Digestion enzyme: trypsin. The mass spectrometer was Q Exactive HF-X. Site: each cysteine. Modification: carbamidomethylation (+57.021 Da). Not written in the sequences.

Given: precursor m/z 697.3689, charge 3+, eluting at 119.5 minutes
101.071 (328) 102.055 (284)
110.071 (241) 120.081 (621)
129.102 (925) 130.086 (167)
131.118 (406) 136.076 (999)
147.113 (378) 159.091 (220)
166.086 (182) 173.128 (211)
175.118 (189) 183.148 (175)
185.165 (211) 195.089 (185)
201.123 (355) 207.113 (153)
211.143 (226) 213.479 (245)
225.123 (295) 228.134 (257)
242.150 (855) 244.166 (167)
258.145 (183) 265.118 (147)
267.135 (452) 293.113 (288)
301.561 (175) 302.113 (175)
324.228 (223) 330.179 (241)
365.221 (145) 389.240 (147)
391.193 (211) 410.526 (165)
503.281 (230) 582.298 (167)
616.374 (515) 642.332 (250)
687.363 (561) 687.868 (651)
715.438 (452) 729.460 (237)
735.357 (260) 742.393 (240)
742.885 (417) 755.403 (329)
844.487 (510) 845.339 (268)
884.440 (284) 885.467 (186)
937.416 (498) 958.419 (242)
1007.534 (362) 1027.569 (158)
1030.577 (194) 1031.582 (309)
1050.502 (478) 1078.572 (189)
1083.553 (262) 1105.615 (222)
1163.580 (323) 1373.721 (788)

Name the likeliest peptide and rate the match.
KPPTMSIEQAYEVLNLEK
Confidence in the match: 0.99

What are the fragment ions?
147.11 y1, 389.24 y3, 503.28 y4, 616.37 y5, 715.44 y6, 844.49 y7, 1007.53 y8, 1078.57 y9, 642.33 b6, 755.40 b7, 884.44 b8, 1083.55 b10, 129.10 y1-H2O, 130.09 y1-NH3, 258.15 y2-H2O, 101.07 Q immonium, 102.06 E immonium, 136.08 Y immonium

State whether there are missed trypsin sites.
Missed cleavages: none.